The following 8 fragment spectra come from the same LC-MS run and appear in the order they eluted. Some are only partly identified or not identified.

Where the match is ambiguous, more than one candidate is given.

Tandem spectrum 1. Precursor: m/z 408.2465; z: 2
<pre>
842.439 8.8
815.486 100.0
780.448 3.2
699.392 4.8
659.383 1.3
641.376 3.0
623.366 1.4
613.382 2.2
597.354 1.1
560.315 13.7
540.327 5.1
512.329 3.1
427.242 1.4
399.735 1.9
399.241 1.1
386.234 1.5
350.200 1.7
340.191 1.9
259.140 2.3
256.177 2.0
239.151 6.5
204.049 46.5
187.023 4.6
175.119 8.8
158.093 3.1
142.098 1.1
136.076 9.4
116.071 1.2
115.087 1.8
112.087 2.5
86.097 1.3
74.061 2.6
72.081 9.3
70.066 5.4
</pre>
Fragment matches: {"72.08": "imm. V", "74.06": "imm. T", "86.10": "imm. L/I", "112.09": "imm. R-NH3", "158.09": "y1-NH3", "175.12": "y1", "239.15": "b2-NH3", "256.18": "b2", "259.14": "y2-NH3", "350.20": "y7-NH3++", "399.24": "precursor-H2O++", "399.74": "precursor-NH3++", "427.24": "b5", "512.33": "a6", "540.33": "b6", "560.32": "y6", "613.38": "a7", "623.37": "b7-H2O", "641.38": "b7", "699.39": "y7-NH3", "815.49": "precursor"}
Top candidate: VRGGGLTR
How sure: fairly confident
Molecular formula: C33H62N14O10
Calculated mass: 814.4773 Da
Mass error: +1.4 ppm
Matched intensity: 67%
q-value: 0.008

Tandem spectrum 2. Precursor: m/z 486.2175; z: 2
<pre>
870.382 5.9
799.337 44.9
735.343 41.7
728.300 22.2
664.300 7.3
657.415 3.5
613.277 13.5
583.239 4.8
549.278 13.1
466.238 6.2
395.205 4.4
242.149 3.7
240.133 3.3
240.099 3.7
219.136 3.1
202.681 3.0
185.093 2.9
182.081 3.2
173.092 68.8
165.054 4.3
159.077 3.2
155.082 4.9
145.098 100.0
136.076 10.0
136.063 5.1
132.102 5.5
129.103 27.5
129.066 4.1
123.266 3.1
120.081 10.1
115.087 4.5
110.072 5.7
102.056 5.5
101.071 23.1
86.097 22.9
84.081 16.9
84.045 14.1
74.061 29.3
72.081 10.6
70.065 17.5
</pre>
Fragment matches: {"70.07": "imm. P", "74.06": "a1", "84.05": "imm. E-H2O", "86.10": "imm. L/I", "101.07": "int. AG-CO", "102.06": "imm. E", "110.07": "imm. H", "129.07": "int. AG", "145.10": "a2", "155.08": "b2-H2O", "173.09": "b2", "583.24": "b6", "799.34": "b8", "870.38": "y9"}
Top candidate: TAGSHECLPG
How sure: leaning

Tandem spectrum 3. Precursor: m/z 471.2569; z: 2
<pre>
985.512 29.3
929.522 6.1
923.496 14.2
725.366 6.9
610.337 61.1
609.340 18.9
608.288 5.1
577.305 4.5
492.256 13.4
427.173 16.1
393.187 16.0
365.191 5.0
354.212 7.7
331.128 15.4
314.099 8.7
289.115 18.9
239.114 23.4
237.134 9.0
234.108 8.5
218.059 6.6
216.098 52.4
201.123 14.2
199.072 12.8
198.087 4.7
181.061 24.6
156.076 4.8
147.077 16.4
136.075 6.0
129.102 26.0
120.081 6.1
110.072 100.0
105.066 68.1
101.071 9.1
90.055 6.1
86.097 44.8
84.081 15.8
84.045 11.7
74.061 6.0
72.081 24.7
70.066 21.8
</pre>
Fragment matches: {"74.06": "imm. T", "84.08": "imm. K-NH3", "86.10": "imm. L/I", "90.06": "y1", "110.07": "imm. H", "147.08": "y2", "216.10": "y3-H2O", "234.11": "y3", "239.11": "b2", "577.31": "b5-H2O"}
Top candidate: HTIKDISGA
How sure: leaning

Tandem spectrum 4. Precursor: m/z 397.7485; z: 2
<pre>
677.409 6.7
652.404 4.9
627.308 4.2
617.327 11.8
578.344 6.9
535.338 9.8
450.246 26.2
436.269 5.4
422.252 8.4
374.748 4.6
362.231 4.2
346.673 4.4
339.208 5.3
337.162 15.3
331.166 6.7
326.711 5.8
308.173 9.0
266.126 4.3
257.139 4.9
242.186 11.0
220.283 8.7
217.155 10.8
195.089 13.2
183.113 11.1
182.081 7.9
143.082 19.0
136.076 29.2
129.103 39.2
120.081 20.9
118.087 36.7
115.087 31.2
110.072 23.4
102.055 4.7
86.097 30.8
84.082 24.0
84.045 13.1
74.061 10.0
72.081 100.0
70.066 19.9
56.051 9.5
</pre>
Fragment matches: {"72.08": "imm. V", "84.08": "imm. K-NH3", "86.10": "imm. L/I", "110.07": "imm. H", "115.09": "a2", "118.09": "y1", "143.08": "b2", "195.09": "int. GH", "217.16": "y2", "242.19": "int. LK", "266.13": "int. AGH", "308.17": "int. GHL", "326.71": "y6++", "337.16": "b4", "339.21": "b7++", "362.23": "y7++", "422.25": "a5", "436.27": "int. GHLK", "450.25": "b5", "578.34": "b6", "677.41": "b7"}
Top candidate: AAGHLKVV
How sure: fairly confident
Molecular formula: C36H63N11O9
Calculated mass: 793.4810 Da
Mass error: +1.8 ppm
Matched intensity: 64%
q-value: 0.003

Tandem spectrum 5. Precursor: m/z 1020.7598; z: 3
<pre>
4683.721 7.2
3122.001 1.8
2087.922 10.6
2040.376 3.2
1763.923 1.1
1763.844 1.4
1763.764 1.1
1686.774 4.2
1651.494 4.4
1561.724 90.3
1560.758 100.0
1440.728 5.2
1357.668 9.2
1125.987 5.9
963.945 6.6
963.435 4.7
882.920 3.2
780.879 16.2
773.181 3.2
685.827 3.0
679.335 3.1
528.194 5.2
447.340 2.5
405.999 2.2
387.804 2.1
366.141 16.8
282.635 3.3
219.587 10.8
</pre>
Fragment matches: no assignments
Top candidate: unassigned

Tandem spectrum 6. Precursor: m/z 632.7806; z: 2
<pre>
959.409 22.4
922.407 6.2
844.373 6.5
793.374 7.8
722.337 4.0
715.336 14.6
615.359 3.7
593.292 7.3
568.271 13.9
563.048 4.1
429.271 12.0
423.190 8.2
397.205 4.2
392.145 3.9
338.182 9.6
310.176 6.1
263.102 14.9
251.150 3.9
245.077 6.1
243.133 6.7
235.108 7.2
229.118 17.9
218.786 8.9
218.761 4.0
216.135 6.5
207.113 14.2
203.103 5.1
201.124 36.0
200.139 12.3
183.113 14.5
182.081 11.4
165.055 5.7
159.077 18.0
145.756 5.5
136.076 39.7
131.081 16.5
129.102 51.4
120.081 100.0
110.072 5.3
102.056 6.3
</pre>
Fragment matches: {"102.06": "imm. E", "120.08": "imm. F", "131.08": "a2", "136.08": "imm. Y", "159.08": "b2", "182.08": "y1", "207.11": "int. SF-CO", "216.14": "int. SK", "235.11": "int. SF", "245.08": "int. DE", "263.10": "int. FD", "310.18": "y2", "392.15": "int. FDE", "397.21": "y3", "568.27": "y5", "715.34": "y6", "844.37": "y7", "959.41": "y8"}
Top candidate: ASFDEFGNSKY
How sure: confident
Molecular formula: C57H77N13O20
Calculated mass: 1263.5408 Da
Mass error: +4.6 ppm
Matched intensity: 57%
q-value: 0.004

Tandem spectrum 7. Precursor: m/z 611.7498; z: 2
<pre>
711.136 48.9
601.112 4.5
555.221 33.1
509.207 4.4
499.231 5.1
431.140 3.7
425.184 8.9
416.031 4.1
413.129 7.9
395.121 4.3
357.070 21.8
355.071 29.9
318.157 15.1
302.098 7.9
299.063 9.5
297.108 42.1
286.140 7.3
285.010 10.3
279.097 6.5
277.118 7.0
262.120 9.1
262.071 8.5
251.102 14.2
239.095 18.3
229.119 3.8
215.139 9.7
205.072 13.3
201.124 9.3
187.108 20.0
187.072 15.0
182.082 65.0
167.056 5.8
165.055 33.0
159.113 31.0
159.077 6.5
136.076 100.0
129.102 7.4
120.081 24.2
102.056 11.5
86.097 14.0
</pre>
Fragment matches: {"102.06": "imm. E", "120.08": "imm. F", "136.08": "imm. Y", "159.08": "int. EG-CO", "159.11": "a2", "182.08": "y1", "187.07": "int. EG", "187.11": "b2", "262.12": "int. NF", "277.12": "int. FE", "279.10": "y2-H2O", "297.11": "y2", "302.10": "int. GED", "425.18": "int. YNF", "431.14": "int. EGED"}
Top candidate: SVYNFEGEDY
How sure: leaning

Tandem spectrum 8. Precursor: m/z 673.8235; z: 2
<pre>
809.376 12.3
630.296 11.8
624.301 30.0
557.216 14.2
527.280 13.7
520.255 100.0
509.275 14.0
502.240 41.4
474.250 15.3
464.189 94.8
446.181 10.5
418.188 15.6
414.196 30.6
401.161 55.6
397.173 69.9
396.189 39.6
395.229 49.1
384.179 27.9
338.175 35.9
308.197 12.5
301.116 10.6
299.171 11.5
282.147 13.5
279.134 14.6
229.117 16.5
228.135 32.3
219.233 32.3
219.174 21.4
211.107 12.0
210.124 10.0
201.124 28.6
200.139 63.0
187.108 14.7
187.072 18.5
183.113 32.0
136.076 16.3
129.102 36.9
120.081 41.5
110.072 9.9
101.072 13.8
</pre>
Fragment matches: no assignments
Top candidate: no confident match

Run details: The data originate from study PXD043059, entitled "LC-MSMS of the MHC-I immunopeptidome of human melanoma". This sample is of Homo sapiens origin. Experimental condition: extract: MHC class I immunoprecipitated peptides. Data were acquired on peptides that had not been treated with a protease. These spectra were measured on orbitrap.